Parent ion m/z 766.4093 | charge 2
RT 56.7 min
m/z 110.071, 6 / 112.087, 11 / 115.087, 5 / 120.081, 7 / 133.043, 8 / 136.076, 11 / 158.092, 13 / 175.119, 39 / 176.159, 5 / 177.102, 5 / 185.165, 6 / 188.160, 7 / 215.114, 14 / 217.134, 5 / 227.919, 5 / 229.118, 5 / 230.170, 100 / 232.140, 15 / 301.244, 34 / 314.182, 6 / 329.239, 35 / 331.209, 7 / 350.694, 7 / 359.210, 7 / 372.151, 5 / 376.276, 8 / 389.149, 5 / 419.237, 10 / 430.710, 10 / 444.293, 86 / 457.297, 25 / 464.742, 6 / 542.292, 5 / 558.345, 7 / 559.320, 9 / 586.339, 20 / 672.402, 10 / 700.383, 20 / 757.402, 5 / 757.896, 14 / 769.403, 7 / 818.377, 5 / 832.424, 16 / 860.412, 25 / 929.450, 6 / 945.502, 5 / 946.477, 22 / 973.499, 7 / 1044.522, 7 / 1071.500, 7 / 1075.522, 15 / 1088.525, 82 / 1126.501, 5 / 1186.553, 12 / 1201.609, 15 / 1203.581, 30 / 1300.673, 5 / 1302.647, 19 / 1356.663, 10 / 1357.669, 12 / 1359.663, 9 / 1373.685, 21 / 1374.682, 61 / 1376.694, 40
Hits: {"[+229.1629]-VQENC[+57.0215]IDLVGR": "very strong"}
Molecular formula: C61[13C]4H111N18[15N]O21S
Calculated mass: 1530.8027 Da
Precursor error: +0.9 ppm
Share of listed intensity explained: 71%
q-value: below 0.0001
Species: Homo sapiens
Measured neutral mass: 1530.804 Da
Residues the ladder does not order: none
Ions assigned: 230.170 -> tag ion; 444.293 -> y4; 1088.525 -> b7; 175.119 -> y1; 329.239 -> b1; 301.244 -> a1; 1203.581 -> y10; 457.297 -> b2; 860.412 -> b5; 946.477 -> y8; 700.383 -> b4; 586.339 -> b3; 832.424 -> a5; 1201.609 -> b8; 232.140 -> y2; 1075.522 -> y9; 215.114 -> y2-NH3; 757.896 -> parent-NH3++; 158.092 -> y1-NH3; 1186.553 -> y10-NH3; 112.087 -> R-NH3 immonium; 672.402 -> y6; 559.320 -> y5; 133.043 -> C(cam) immonium; 558.345 -> a3; 331.209 -> y3; 973.499 -> b6; 1071.500 -> b7-NH3; 464.742 -> y8-H2O++; 314.182 -> y3-NH3; 929.450 -> y8-NH3; 757.402 -> parent-H2O++; 229.118 -> internal-ID; 542.292 -> y5-NH3; 1300.673 -> b9; 372.151 -> internal-QEN; 945.502 -> a6; 389.149 -> internal-C[+57.0215]ID

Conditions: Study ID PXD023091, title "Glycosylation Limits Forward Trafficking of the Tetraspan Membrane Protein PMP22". Species sampled: Homo sapiens. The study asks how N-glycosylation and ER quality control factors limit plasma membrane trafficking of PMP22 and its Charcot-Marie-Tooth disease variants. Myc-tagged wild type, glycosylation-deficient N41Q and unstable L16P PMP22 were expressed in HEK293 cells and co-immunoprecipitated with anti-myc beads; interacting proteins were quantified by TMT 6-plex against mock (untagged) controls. Sample conditions: strain: HEK293; material: cell lysate; treatment: anti-myc co-immunoprecipitation (PMP22 bait); extract: anti-myc immunoprecipitate; method: TMT 6-plex, MudPIT LC-MS/MS. Digestion enzyme: trypsin. Fragmentation = HCD.